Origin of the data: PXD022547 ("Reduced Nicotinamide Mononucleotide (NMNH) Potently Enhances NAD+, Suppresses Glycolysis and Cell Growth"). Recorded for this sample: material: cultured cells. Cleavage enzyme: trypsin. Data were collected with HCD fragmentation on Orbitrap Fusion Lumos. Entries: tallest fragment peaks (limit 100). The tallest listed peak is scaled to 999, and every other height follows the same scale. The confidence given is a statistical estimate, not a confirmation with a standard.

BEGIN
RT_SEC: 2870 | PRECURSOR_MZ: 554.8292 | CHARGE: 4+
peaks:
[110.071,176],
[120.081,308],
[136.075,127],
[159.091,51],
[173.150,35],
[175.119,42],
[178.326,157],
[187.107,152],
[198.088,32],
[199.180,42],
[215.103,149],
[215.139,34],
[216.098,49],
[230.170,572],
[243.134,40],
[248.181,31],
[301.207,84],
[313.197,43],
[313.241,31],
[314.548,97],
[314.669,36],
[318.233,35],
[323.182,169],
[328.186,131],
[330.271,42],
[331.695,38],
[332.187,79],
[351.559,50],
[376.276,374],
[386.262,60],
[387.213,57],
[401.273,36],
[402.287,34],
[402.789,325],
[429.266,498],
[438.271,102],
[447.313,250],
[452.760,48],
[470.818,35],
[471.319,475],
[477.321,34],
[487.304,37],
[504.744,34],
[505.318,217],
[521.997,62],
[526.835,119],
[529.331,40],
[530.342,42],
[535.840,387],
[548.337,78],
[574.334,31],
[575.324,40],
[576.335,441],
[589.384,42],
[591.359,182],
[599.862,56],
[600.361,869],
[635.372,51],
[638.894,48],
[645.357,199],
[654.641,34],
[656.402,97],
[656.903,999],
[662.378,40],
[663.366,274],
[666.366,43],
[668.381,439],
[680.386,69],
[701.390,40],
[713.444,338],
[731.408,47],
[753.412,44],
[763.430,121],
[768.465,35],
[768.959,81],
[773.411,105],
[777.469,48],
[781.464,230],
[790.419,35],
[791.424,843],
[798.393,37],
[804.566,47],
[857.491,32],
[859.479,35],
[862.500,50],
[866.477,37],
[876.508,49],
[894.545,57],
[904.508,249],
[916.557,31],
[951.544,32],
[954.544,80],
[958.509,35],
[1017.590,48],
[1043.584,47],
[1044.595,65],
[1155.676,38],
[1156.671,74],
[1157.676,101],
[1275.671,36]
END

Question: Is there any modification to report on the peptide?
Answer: Yes, it has a TMT 6/10/11-plex tag on the N-terminus, a TMT 6/10/11-plex tag on K11 and a TMT 6/10/11-plex tag on K13.

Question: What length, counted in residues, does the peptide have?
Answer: 13 residues long.

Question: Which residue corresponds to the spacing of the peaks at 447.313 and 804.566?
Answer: Taking the difference yields 357.253, in agreement with lysine (K) with a TMT 6/10/11-plex tag, residue mass 357.258.

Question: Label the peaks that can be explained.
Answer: [(376.276, "y1"), (447.313, "y2"), (804.566, "y3"), (402.789, "y3++"), (471.319, "y4++"), (314.548, "y4+++"), (535.840, "y5++"), (600.361, "y6++"), (656.903, "y7++"), (438.271, "y7+++"), (713.444, "y8++"), (777.469, "y9++"), (301.207, "b1"), (429.266, "b2"), (576.335, "b3"), (663.366, "b4"), (791.424, "b5"), (904.508, "b6"), (1017.590, "b7"), (1275.671, "b9"), (526.835, "y5-H2O++"), (591.359, "y6-H2O++"), (768.465, "y9-H2O++"), (768.959, "y9-NH3++"), (645.357, "b4-H2O"), (773.411, "b5-H2O"), (401.273, "a2"), (548.337, "a3"), (635.372, "a4"), (763.430, "a5"), (876.508, "a6"), (198.088, "internal SQ-H2O"), (215.139, "internal LE-CO"), (216.098, "internal SQ"), (243.134, "internal LE"), (753.412, "internal EEHK[+229.1629]"), (110.071, "imm H"), (120.081, "imm F"), (230.170, "whole tag")]

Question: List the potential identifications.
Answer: {"[+229.1629]-AQFSQILEEHK[+229.1629]AK[+229.1629]": 0.99}

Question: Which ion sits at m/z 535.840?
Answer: m/z 535.840 is y5++: the last 5 residues (EHKAK), charge 2+.